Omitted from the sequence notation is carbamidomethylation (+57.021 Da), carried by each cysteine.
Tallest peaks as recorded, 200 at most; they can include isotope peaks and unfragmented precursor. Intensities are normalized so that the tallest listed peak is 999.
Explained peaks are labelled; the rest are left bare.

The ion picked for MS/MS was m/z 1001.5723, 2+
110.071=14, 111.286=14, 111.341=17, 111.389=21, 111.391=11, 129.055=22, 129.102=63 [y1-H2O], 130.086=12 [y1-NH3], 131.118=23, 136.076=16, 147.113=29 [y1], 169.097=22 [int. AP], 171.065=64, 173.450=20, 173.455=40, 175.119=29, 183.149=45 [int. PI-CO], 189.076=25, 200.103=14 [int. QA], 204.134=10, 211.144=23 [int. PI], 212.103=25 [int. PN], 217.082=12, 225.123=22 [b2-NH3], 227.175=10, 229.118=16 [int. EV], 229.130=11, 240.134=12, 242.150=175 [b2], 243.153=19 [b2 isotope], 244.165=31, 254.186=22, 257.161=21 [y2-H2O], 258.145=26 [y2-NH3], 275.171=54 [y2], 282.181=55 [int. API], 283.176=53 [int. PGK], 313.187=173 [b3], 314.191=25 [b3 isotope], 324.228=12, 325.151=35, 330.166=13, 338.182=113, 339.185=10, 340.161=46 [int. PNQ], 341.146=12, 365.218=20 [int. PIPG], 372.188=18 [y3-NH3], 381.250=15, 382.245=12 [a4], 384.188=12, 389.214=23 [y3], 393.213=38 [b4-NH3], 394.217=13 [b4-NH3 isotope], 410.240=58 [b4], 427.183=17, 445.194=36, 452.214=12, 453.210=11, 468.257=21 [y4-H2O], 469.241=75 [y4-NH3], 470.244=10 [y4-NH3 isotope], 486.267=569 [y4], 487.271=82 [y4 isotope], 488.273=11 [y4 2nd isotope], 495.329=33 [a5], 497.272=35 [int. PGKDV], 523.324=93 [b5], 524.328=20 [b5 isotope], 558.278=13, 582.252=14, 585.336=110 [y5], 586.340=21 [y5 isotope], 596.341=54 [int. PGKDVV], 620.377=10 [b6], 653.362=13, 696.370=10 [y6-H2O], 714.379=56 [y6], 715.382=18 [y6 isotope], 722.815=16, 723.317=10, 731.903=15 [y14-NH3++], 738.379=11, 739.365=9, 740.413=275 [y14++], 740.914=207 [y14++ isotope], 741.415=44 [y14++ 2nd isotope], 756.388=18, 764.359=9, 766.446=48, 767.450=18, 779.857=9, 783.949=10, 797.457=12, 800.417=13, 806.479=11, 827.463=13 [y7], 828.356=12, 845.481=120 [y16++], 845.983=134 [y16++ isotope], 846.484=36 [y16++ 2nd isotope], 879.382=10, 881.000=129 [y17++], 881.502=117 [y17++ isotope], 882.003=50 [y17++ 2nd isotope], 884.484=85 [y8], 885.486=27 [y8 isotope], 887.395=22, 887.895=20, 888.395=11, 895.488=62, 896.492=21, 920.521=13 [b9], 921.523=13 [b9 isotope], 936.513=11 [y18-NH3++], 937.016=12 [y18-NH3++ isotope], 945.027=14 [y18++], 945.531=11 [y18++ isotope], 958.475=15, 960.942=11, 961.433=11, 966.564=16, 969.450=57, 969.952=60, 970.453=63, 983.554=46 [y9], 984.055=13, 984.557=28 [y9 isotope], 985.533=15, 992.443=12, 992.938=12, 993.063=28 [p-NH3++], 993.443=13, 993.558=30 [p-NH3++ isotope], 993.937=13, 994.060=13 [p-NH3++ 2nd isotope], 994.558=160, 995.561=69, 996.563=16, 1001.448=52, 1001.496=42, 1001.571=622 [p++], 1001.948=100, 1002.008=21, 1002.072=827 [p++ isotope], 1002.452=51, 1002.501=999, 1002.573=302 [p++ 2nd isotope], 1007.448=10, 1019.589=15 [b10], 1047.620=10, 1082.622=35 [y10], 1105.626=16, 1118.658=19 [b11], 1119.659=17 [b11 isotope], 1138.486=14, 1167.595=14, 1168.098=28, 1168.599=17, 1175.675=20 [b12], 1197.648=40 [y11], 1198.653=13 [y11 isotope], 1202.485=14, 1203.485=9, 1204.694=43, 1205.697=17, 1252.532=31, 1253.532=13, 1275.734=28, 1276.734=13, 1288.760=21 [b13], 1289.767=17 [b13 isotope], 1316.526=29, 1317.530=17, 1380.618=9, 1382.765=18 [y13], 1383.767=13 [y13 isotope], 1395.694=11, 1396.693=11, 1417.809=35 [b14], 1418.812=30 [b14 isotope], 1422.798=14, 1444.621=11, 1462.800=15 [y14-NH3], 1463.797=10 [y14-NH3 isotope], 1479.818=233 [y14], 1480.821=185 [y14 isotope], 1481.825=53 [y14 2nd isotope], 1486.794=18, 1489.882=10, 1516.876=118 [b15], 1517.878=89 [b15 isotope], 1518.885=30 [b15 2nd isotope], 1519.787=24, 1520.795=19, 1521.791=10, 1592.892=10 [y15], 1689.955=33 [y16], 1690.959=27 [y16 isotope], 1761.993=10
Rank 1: IQAPIPGKDVVGIEVPNQK [99%]
Modified residues: none | Elemental formula: C90H152N24O27 | Error: +2.1 ppm | Explained intensity: 66% | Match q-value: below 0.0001 | Organism: Sulfurospirillum multivorans | Neutral mass: 2001.130 Da

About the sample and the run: Organisms in this study: Sulfurospirillum multivorans and Sulfurospirillum cavolei NBRC 109482. Protease for the digest: trypsin. Setup: Orbitrap Fusion, HCD.